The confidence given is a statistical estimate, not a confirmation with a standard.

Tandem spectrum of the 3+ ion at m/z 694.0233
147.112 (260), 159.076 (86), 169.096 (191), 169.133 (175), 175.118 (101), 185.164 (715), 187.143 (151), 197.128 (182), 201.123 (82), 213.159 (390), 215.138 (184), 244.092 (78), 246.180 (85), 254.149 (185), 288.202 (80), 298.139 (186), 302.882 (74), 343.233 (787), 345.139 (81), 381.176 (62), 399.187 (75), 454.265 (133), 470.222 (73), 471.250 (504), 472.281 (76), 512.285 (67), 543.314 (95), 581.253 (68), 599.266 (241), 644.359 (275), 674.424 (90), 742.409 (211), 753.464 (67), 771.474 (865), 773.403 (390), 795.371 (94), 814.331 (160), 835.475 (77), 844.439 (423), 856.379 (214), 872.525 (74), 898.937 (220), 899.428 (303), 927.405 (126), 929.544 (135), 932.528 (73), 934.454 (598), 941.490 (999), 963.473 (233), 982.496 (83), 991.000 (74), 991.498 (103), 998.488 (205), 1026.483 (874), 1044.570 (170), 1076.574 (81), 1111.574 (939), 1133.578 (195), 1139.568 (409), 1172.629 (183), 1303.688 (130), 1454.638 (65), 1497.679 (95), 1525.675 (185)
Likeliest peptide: none found
Observed mass: 2079.048 Da

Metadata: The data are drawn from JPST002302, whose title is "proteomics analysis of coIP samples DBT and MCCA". Organism of origin: Mus musculus. Experimental condition: genotype: wild type; treatment: anti-MCCA antibody pull-down. Proteolysis: trypsin. Fragment spectra were generated by HCD and measured on Q Exactive.